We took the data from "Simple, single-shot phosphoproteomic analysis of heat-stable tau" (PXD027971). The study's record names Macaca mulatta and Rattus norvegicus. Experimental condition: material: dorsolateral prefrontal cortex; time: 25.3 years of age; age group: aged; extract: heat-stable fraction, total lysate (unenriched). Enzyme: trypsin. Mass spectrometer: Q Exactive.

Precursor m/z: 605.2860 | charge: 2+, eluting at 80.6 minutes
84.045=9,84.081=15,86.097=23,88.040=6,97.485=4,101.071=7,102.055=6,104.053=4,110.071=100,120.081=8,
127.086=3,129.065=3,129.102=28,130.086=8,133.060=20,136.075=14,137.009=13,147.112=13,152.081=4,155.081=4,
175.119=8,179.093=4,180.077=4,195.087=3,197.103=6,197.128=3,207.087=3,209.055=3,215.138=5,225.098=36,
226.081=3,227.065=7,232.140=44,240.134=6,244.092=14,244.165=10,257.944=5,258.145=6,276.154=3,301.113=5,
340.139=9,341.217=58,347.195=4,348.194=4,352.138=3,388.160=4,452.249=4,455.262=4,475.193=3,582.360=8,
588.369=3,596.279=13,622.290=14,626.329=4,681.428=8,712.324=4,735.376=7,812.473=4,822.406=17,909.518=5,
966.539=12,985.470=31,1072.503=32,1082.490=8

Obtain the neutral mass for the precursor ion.
That works out to 1208.557 Da: (m/z − 1.00728) × 2.

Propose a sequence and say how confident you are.
HSYSLGFADGR (high, 99%)

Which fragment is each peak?
110.071 is imm. H | 232.140 is y2 | 225.098 is b2 | 1072.503 is y10 | 985.470 is y9 | 86.097 is imm. L/I | 822.406 is y8 | 622.290 is y6 | 136.075 is imm. Y | 596.279 is precursor-18^2+ | 175.119 is y1 | 120.081 is imm. F | 735.376 is y7 | 258.145 is internal-SLG | 197.103 is a2 | 88.040 is imm. D | 240.134 is internal-SLG-18 | 388.160 is b3 | 475.193 is b4 | 207.087 is b2-18
Likely also present: DQGPMVLQPPK, 2+, precursor 605.32. Ions: 147.112 is y1 | 244.092 is b2 | 244.165 is y2 | 301.113 is b3 | 341.217 is y3 | 582.360 is y5 | 681.428 is y6 | 812.473 is y7 | 909.518 is y8 | 966.539 is y9